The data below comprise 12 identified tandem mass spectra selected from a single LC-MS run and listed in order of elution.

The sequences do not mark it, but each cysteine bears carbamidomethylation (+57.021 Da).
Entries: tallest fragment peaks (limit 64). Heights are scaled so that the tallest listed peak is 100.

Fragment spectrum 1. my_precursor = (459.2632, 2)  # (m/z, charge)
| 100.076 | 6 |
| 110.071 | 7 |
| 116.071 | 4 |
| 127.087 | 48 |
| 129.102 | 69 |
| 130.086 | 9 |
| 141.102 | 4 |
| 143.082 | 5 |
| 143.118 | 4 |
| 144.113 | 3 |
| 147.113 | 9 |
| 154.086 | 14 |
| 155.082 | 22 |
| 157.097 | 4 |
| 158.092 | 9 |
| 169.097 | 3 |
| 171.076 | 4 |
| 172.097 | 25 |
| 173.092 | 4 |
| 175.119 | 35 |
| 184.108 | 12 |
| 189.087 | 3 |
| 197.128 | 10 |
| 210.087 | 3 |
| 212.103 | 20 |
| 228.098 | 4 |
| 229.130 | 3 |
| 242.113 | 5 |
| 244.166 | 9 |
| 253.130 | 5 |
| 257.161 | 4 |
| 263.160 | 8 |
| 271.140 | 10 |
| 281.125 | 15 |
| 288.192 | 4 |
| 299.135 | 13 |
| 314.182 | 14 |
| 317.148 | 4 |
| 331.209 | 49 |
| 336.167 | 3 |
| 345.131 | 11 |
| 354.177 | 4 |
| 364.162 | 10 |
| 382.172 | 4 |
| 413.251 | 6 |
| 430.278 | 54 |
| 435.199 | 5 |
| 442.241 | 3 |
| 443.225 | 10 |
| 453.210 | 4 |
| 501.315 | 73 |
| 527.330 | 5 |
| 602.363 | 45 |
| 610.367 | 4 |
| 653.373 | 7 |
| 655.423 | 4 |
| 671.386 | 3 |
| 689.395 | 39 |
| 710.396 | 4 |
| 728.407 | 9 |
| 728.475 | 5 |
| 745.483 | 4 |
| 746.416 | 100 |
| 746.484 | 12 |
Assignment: (carb)-KGSTAVGVR (confidence 0.99)
Elemental formula: C37H68N14O13; Mass error: +3.1 ppm; Matched intensity: 65%; From protein: Proteasome subunit alpha type-7 (PSMA7, O14818); Organism: Homo sapiens; Residues whose order the peaks leave open: G7-V8
Annotated peaks: int. VG-CO 129.102, a1 144.113, int. TA-H2O 155.082, int. VG 157.097, y1-NH3 158.092, int. ST-H2O 171.076, int. TA 173.092, y1 175.119, int. ST 189.087, b2-NH3 212.103, b2 229.130, y2-NH3 257.161, b3-NH3 299.135, y3-NH3 314.182, int. GSTA 317.148, y3 331.209, y4-NH3 413.251, y4 430.278, y5 501.315, y6 602.363, y7-H2O 671.386, y7 689.395, y8-H2O 728.407, y8 746.416

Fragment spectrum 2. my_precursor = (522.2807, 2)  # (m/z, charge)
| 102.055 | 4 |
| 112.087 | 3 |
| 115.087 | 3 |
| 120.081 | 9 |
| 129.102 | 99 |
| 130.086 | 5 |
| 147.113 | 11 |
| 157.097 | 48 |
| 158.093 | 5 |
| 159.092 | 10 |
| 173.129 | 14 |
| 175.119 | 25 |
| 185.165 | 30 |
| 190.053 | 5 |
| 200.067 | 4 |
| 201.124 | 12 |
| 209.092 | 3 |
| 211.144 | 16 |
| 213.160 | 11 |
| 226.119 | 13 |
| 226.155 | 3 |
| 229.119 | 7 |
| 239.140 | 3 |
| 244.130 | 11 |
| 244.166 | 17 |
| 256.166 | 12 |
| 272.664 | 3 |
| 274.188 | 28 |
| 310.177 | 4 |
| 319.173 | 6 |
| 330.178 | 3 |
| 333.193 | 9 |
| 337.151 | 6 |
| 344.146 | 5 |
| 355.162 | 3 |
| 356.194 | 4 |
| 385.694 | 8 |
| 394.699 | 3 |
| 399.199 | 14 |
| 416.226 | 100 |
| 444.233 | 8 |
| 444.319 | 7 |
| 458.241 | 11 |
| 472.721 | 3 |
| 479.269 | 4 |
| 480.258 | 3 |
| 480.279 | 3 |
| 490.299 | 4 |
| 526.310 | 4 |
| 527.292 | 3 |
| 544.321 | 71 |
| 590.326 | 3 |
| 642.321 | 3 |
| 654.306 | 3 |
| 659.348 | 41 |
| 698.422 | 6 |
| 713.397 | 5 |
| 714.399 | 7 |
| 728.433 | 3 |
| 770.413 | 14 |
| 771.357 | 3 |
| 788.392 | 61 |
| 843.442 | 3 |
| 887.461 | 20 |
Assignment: (carb)-LVEDKPGSR (confidence 0.99)
Elemental formula: C43H74N14O16; Mass error: +5.9 ppm; Matched intensity: 67%; From protein: Serine/arginine-rich splicing factor 4 (SRSF4, Q08170); Organism: Homo sapiens; Residues whose order the peaks leave open: G7-S8
Annotated peaks: imm(E) 102.055, imm(R-NH3) 112.087, a1 129.102, b1 157.097, y1-NH3 158.093, y1 175.119, int. VE-CO 201.124, int. KP 226.155, int. VE 229.119, int. DK 244.130, b2 256.166, y5 2+ 272.664, y3 319.173, y6 2+ 330.178, int. VED 344.146, y7-H2O 2+ 385.694, y7 2+ 394.699, y4-NH3 399.199, y4 416.226, y8 2+ 444.233, y5-H2O 526.310, y5-NH3 527.292, y5 544.321, y6-NH3 642.321, y6 659.348, y7-NH3 771.357, y7 788.392, y8 887.461

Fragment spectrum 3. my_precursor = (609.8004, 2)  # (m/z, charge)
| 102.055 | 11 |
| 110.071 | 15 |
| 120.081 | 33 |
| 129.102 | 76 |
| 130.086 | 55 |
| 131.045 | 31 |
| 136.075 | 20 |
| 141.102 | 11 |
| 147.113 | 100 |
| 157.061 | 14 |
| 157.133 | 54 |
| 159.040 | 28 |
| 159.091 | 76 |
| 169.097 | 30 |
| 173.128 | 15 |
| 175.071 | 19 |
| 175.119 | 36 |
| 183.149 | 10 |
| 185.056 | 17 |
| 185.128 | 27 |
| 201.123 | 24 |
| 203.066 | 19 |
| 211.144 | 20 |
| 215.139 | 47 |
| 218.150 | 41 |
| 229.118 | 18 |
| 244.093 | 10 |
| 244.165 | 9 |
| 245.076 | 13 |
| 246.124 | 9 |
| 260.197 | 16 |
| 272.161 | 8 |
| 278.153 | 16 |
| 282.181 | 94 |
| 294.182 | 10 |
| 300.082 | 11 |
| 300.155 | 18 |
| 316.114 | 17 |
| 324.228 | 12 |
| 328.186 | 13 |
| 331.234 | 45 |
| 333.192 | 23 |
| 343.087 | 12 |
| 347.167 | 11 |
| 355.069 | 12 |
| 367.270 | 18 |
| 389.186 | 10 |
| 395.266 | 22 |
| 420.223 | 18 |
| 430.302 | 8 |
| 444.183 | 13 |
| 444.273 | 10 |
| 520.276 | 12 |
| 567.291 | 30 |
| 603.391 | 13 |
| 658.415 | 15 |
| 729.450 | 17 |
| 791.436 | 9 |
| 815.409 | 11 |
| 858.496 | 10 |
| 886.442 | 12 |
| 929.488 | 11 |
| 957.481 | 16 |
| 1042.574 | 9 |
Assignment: (carb)-DSDEADLVLAK (confidence 0.99)
Elemental formula: C50H83N13O22; Mass error: +7.1 ppm; Matched intensity: 36%; From protein: Chromobox protein homolog 3 (CBX3, Q13185); Organism: Homo sapiens; Residues whose order the peaks leave open: S2-D3, D6-L7
Annotated peaks: imm(E) 102.055, y1-H2O 129.102, y1-NH3 130.086, a1 131.045, y1 147.113, b1 159.040, y2-NH3 201.123, y2 218.150, int. ADL 300.155, int. DEA 316.114, int. DLV 328.186, y3 331.234, b3-H2O 343.087, y4 430.302, y6 658.415, y7 729.450, y8 858.496

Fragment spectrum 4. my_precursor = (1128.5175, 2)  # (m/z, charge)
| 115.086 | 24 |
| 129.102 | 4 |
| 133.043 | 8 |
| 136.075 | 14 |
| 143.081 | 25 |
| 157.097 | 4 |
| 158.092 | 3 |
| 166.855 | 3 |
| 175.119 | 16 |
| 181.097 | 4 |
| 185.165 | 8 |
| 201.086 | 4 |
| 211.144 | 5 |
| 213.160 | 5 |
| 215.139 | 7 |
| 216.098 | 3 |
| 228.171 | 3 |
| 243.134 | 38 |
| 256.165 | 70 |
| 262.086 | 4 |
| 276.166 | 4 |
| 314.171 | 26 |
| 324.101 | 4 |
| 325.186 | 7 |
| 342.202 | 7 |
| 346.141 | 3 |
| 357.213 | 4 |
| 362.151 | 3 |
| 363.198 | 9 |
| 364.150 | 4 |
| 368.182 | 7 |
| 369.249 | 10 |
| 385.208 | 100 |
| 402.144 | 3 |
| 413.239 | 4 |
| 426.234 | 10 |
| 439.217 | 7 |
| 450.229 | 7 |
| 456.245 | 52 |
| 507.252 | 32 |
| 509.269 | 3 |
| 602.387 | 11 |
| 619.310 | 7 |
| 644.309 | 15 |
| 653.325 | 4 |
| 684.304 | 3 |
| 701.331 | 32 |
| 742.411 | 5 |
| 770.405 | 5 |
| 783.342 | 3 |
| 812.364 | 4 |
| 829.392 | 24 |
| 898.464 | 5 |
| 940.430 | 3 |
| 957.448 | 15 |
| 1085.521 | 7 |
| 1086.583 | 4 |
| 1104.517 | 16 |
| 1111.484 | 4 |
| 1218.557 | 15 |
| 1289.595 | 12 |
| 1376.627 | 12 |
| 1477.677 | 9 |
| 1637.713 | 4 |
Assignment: (carb)-VIEAYCTSANFQQGHGSSTR (confidence 0.99)
Elemental formula: C93H142N30O34S; Mass error: +7.9 ppm; Matched intensity: 81%; From protein: Rho guanine nucleotide exchange factor 6 (ARHGEF6, Q15052); Organism: Homo sapiens; Residues whose order the peaks leave open: none
Annotated peaks: a1 115.086, imm(C(cam)) 133.043, imm(Y) 136.075, b1 143.081, y1-NH3 158.092, y1 175.119, int. EA 201.086, int. IE-CO 215.139, a2 228.171, int. IE 243.134, b2 256.165, int. CT 262.086, y2 276.166, int. IEA 314.171, int. YC 324.101, int. EAY-H2O 346.141, a3 357.213, y3 363.198, int. EAY 364.150, b3 385.208, y4 450.229, b4 456.245, y5 507.252, b5 619.310, y6 644.309, y7-NH3 684.304, y7 701.331, y8-NH3 812.364, y8 829.392, y9-NH3 940.430, y9 957.448, y10 1104.517, y11 1218.557, y12 1289.595, y13 1376.627, y14 1477.677, y15 1637.713

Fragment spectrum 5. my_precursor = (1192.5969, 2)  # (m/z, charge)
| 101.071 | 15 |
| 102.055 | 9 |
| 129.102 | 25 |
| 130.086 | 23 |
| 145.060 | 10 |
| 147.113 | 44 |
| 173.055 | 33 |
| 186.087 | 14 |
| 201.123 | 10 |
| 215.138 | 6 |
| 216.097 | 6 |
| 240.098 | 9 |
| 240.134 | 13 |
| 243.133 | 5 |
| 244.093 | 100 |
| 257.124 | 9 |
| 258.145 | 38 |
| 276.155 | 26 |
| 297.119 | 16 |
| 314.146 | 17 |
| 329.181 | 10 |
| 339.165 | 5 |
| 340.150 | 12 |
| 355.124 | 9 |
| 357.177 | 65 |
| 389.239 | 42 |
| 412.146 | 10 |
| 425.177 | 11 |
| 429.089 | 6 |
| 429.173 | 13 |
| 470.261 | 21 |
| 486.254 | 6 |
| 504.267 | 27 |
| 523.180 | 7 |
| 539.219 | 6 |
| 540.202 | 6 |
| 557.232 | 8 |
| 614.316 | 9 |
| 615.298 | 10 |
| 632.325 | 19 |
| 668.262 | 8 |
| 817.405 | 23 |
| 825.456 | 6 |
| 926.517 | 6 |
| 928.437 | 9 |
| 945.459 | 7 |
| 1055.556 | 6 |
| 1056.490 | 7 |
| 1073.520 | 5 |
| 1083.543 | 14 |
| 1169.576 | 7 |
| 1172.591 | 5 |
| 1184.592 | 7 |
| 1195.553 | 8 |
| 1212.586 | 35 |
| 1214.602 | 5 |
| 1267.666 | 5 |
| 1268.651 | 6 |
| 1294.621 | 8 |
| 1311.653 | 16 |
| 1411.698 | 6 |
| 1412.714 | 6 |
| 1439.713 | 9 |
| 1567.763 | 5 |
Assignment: (carb)-EALLAQREEEVQQGQQDLEK (confidence 0.99)
Elemental formula: C98H162N30O39; Mass error: +7.4 ppm; Matched intensity: 81%; From protein: A-kinase anchor protein 13 (AKAP13, Q12802); Organism: Homo sapiens; Residues whose order the peaks leave open: A5-R7, G14-Q15
Annotated peaks: imm(Q) 101.071, imm(E) 102.055, y1-H2O 129.102, y1-NH3 130.086, a1 145.060, y1 147.113, b1 173.055, int. QG 186.087, int. LE-CO 215.138, a2 216.097, int. LE 243.133, b2 244.093, int. QQ 257.124, y2-H2O 258.145, y2 276.155, int. QQG 314.146, a3 329.181, b3-H2O 339.165, b3 357.177, y3 389.239, int. GQQD 429.173, b4 470.261, y4-H2O 486.254, y4 504.267, y5-H2O 614.316, y5-NH3 615.298, y5 632.325, y7 817.405, b7 825.456, y8-NH3 928.437, y8 945.459, y9-NH3 1056.490, y9 1073.520, b9 1083.543, y10 1172.591, a10 1184.592, b10-NH3 1195.553, b10 1212.586, b11-NH3 1294.621, b11 1311.653, b12 1439.713, b13 1567.763

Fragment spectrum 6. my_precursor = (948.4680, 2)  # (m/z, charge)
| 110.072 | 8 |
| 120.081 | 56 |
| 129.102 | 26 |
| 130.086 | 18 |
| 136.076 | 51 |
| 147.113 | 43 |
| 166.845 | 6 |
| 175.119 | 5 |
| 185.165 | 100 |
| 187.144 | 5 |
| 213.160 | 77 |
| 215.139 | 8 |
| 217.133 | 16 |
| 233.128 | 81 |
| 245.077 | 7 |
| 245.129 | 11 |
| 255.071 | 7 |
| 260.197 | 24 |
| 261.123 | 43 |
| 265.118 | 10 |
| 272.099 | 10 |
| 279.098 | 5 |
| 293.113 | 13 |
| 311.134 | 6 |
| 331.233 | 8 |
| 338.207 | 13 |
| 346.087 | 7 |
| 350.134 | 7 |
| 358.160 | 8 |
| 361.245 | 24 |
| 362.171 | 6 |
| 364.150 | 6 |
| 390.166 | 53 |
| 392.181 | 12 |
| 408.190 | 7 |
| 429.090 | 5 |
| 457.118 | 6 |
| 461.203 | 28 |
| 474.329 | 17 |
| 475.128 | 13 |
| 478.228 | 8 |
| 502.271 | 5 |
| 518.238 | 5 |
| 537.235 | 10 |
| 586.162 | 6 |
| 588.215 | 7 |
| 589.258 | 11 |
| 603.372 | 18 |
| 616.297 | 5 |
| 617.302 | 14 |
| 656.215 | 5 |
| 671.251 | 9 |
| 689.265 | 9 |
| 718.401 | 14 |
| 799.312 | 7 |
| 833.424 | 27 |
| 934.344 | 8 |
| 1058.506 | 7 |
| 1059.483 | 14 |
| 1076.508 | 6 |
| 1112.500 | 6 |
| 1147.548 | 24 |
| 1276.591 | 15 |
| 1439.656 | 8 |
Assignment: VIFPYEAQN(deam)DDELTIK (confidence 0.85); VIFPYEAQ(deam)NDDELTIK (confidence 0.10)
The doubt is over which residue is modified.
Elemental formula: C86H130N18O30; Mass error: +0.7 ppm; Matched intensity: 82%; From protein: SH3 domain-containing kinase-binding protein 1 (SH3KBP1, Q96B97); Organism: Homo sapiens; Residues whose order the peaks leave open: V1-I2, F3-P4, Q8-N9
Annotated peaks, taking the likeliest candidate: imm(F) 120.081, y1-H2O 129.102, y1-NH3 130.086, imm(Y) 136.076, y1 147.113, a2 185.165, int. LT-CO 187.144, b2 213.160, int. LT 215.139, int. FP-CO 217.133, int. PY-CO 233.128, int. DE 245.077, int. FP 245.129, y2 260.197, int. PY 261.123, int. YE-CO 265.118, int. YE 293.113, int. N(deam)DD 346.087, int. DEL 358.160, y3 361.245, int. YEA 364.150, int. PYE 390.166, int. FPY 408.190, int. PYEA 461.203, y4 474.329, int. N(deam)DDE 475.128, int. FPYE 537.235, int. PYEAQ 589.258, y5 603.372, y6 718.401, y7 833.424, y9-H2O 1058.506, y9-NH3 1059.483, y9 1076.508, y10 1147.548, y11 1276.591, y12 1439.656

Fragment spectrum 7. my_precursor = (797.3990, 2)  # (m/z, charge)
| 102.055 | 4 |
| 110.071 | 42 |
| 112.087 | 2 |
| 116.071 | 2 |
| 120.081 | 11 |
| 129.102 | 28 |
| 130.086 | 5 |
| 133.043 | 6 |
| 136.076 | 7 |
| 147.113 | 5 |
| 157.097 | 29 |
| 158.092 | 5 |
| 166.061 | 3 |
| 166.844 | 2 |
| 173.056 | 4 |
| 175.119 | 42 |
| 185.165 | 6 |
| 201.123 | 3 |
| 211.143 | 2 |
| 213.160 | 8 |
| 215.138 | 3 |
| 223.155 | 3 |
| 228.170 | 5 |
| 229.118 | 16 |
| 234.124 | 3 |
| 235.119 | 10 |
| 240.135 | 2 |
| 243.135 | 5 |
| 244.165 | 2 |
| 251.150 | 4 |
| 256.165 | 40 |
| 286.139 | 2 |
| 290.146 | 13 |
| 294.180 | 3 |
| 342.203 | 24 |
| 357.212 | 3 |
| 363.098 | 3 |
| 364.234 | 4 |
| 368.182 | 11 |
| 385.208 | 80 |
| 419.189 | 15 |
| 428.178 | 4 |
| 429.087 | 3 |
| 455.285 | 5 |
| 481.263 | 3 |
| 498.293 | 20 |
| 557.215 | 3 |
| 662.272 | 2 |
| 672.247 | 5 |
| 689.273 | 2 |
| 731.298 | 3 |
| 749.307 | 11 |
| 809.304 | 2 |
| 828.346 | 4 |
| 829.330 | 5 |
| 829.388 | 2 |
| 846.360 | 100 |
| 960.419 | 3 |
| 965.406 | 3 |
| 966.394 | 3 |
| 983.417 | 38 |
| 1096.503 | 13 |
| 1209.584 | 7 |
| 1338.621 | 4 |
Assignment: (carb)-LVELIHPSQDEDR (confidence 0.99)
Elemental formula: C67H108N20O25; Mass error: +2.5 ppm; Matched intensity: 85%; From protein: Serine/threonine-protein phosphatase 6 regulatory subunit 2 (PPP6R2, O75170); Organism: Homo sapiens; Residues whose order the peaks leave open: Q9-D10
Annotated peaks: imm(E) 102.055, imm(H) 110.071, imm(R-NH3) 112.087, a1 129.102, b1 157.097, y1-NH3 158.092, y1 175.119, int. VE-CO 201.123, int. EL-CO 215.138, int. IH-CO 223.155, a2 228.170, int. VE 229.118, int. HP 235.119, int. EL 243.135, int. IH 251.150, b2 256.165, y2 290.146, int. VEL 342.203, a3 357.212, int. LIH 364.234, b3 385.208, y3 419.189, int. PSQD 428.178, int. VELI 455.285, b4 498.293, y5 662.272, int. PSQDED 672.247, y6-H2O 731.298, y6 749.307, y7-H2O 828.346, y7-NH3 829.330, y7 846.360, y8-H2O 965.406, y8-NH3 966.394, y8 983.417, y9 1096.503, y10 1209.584, y11 1338.621

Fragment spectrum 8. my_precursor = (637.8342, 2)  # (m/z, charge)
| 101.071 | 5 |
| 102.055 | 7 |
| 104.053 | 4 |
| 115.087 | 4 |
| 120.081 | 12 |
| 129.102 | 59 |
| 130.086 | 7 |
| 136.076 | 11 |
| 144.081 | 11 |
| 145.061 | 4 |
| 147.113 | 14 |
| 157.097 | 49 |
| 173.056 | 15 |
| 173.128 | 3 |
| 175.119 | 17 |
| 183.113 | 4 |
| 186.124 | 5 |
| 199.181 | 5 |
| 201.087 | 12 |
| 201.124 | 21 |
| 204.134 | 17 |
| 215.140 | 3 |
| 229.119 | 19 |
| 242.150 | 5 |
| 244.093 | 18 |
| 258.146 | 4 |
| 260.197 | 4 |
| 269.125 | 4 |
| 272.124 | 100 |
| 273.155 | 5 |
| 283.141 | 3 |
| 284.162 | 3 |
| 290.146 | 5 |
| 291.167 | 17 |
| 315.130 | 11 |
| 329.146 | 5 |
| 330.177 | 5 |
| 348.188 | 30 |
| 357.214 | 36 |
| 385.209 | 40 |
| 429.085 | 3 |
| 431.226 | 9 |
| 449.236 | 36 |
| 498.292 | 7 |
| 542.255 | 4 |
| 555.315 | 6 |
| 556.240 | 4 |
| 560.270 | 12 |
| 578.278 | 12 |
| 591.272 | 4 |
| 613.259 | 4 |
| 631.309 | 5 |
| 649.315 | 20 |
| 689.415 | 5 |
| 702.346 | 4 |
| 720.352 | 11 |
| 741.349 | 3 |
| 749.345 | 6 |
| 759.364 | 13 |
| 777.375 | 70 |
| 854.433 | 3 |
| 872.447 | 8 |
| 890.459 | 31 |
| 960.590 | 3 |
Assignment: (carb)-LDILGAAETGSGK (confidence 0.99)
Elemental formula: C53H91N15O21; Mass error: +1.9 ppm; Matched intensity: 79%; From protein: ATP-dependent RNA helicase DDX24 (DDX24, Q9GZR7); Organism: Homo sapiens; Residues whose order the peaks leave open: none
Annotated peaks: imm(E) 102.055, a1 129.102, y1-NH3 130.086, int. GS 145.061, y1 147.113, b1 157.097, y2-H2O 186.124, int. AE 201.087, int. DI-CO 201.124, y2 204.134, int. DI 229.119, int. LGA 242.150, b2 272.124, y3-H2O 273.155, y3 291.167, int. GAAE 329.146, y4-H2O 330.177, y4 348.188, a3 357.214, b3 385.209, y5-H2O 431.226, y5 449.236, b4 498.292, b5 555.315, y6-H2O 560.270, y6 578.278, y7-H2O 631.309, y7 649.315, y8-H2O 702.346, y8 720.352, y9-H2O 759.364, y9 777.375, y10-H2O 872.447, y10 890.459

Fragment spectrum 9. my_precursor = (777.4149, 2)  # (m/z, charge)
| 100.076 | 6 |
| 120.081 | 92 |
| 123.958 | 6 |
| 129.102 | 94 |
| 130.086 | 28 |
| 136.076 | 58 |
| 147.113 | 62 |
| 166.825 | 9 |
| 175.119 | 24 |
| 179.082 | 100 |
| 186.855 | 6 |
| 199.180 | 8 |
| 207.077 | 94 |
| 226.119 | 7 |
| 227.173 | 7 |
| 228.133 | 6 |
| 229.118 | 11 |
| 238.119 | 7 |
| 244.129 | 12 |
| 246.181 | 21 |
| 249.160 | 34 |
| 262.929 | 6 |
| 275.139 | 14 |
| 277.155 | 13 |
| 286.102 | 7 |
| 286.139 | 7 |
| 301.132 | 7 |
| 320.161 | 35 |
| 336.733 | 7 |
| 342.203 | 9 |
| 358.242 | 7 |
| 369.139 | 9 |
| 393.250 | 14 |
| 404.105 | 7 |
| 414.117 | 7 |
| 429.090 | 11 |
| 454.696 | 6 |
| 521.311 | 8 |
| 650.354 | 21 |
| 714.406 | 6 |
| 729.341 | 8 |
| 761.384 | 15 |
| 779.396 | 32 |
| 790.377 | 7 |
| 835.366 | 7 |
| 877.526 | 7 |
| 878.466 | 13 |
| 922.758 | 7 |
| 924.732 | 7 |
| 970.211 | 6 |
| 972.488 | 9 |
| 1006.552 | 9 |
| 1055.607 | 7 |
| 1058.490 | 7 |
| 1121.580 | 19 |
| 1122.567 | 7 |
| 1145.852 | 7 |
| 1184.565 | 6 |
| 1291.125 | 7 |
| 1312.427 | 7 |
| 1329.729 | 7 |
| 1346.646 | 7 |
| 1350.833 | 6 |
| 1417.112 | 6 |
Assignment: (carb)-YILDKVEEGAFVK (confidence 0.99)
Elemental formula: C72H112N16O22; Mass error: +1.0 ppm; Matched intensity: 68%; From protein: Differentially expressed in FDCP 6 homolog (DEF6, Q9H4E7); Organism: Homo sapiens; Residues whose order the peaks leave open: G9-A10
Annotated peaks: imm(F) 120.081, y1-H2O 129.102, y1-NH3 130.086, imm(Y) 136.076, y1 147.113, a1 179.082, b1 207.077, int. LD 229.118, int. DK 244.129, y2 246.181, b2 320.161, int. ILD 342.203, y3 393.250, y5 521.311, y6 650.354, y7-H2O 761.384, y7 779.396, y8 878.466, y9 1006.552, y10 1121.580, y12-H2O 1329.729

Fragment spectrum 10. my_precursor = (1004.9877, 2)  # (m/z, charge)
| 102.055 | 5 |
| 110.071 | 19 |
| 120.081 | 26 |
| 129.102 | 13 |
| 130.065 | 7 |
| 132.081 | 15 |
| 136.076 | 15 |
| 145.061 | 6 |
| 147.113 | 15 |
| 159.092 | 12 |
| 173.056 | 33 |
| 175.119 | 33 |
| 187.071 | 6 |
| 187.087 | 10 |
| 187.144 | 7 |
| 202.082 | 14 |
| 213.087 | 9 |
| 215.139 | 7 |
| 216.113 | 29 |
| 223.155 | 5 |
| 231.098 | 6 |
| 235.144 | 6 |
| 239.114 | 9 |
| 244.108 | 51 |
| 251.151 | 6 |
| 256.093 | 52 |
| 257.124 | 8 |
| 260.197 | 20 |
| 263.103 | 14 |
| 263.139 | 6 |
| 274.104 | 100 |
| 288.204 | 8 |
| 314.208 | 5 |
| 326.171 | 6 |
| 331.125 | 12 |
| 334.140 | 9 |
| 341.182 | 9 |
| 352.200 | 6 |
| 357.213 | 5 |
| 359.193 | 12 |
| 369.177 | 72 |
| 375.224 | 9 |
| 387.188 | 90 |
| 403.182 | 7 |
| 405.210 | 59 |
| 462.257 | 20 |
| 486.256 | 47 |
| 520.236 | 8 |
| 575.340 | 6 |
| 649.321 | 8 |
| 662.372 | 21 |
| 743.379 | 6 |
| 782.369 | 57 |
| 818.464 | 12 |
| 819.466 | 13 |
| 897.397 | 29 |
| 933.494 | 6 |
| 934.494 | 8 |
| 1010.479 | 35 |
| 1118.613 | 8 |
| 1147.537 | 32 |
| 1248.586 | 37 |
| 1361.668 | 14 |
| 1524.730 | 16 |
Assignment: (ac)-ETLVYLTHLDYVDTER (confidence 0.90)
Elemental formula: C90H137N21O31; Mass error: -9.0 ppm; Matched intensity: 29%; From protein: Exportin-1 (XPO1, O14980); Organism: Homo sapiens; Residues whose order the peaks leave open: E1-V4, Y11-V12, T14-E15
Annotated peaks: imm(E) 102.055, imm(H) 110.071, imm(Y) 136.076, y1 175.119, int. TLV 314.208, int. LTH 352.200, y3 405.210, y4 520.236, y6 782.369, y7 897.397, y8 1010.479, y9 1147.537, y10 1248.586, y11 1361.668, y12 1524.730

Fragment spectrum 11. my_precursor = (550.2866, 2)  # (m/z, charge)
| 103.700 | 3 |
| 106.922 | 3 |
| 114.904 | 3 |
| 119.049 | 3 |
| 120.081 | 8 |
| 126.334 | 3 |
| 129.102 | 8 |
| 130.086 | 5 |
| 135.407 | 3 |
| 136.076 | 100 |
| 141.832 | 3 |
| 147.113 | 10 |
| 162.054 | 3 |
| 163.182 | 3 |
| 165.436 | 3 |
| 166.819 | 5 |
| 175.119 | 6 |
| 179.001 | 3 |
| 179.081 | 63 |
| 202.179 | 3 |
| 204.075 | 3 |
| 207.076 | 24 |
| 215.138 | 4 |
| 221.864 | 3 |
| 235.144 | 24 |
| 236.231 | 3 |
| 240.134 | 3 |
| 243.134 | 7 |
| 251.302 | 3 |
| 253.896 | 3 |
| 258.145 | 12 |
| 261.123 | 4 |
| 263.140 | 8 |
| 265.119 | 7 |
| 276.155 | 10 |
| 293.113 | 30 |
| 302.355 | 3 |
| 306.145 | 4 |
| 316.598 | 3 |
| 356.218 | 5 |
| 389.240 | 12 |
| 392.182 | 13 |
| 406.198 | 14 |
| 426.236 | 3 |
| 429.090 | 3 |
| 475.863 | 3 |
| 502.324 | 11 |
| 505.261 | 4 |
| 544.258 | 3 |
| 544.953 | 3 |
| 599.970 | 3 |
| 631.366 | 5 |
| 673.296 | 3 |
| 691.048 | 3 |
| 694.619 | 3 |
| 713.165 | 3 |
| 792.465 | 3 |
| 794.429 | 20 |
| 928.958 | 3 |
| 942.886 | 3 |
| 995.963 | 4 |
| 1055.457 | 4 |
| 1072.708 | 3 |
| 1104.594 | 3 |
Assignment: (carb)-YVYELLEK (confidence 0.99)
Elemental formula: C52H78N10O16; Mass error: -1.0 ppm; Matched intensity: 74%; From protein: Cotranscriptional regulator ARB2A (ARB2A, Q8WUF8); Organism: Homo sapiens; Residues whose order the peaks leave open: none
Annotated peaks: y1-H2O 129.102, y1-NH3 130.086, imm(Y) 136.076, y1 147.113, a1 179.081, b1 207.076, int. EL-CO 215.138, int. VY-CO 235.144, int. EL 243.134, y2-H2O 258.145, int. VY 263.140, int. YE-CO 265.119, y2 276.155, int. YE 293.113, b2 306.145, int. ELL 356.218, y3 389.240, int. VYE 392.182, int. YEL 406.198, y4 502.324, y5 631.366, y6 794.429

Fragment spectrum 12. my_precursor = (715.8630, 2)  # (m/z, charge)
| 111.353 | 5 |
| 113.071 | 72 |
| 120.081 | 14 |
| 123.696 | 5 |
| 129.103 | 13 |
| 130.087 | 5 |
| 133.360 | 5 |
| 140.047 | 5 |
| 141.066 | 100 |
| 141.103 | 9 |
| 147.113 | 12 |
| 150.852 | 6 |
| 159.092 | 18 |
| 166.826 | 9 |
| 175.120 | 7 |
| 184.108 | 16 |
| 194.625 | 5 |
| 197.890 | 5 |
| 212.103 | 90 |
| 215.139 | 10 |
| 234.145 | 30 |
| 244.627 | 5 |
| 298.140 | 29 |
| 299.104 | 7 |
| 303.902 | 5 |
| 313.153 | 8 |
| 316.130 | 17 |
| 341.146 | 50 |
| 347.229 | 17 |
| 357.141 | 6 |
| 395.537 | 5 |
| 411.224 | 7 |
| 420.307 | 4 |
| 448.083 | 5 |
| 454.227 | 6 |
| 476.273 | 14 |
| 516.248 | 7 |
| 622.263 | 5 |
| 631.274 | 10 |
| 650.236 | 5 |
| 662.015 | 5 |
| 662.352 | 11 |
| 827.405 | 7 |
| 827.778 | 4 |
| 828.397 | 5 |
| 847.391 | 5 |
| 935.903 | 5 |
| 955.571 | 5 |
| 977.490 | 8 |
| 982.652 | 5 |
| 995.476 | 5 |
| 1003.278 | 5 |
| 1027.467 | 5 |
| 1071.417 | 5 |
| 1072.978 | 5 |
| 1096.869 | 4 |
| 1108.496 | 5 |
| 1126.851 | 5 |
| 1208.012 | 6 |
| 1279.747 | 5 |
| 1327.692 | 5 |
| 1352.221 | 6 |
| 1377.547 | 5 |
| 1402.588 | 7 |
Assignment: (carb)-PAEIDSLWEISK (confidence 0.99)
Elemental formula: C64H99N15O22; Mass error: +1.8 ppm; Matched intensity: 63%; From protein: NADH dehydrogenase [ubiquinone] flavoprotein 1, mitochondrial (NDUFV1, P49821); Organism: Homo sapiens; Residues whose order the peaks leave open: D5-L7
Annotated peaks: a1 113.071, y1-H2O 129.103, y1-NH3 130.087, b1 141.066, y1 147.113, imm(W) 159.092, a2 184.108, b2 212.103, y2 234.145, a3 313.153, int. WE 316.130, b3 341.146, y3 347.229, b4 454.227, y4 476.273, int. SLWE 516.248, y5 662.352, y8 977.490

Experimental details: Taxon: Homo sapiens. The sample: clinical group: histologically normal; time: adult; material: CD4+ T cells; extract: basic reversed-phase peptide fractionation; method: basic reversed-phase fractionation, LTQ Orbitrap Velos; fraction: 09. The proteins were cleaved with trypsin. Acquired with HCD fragmentation.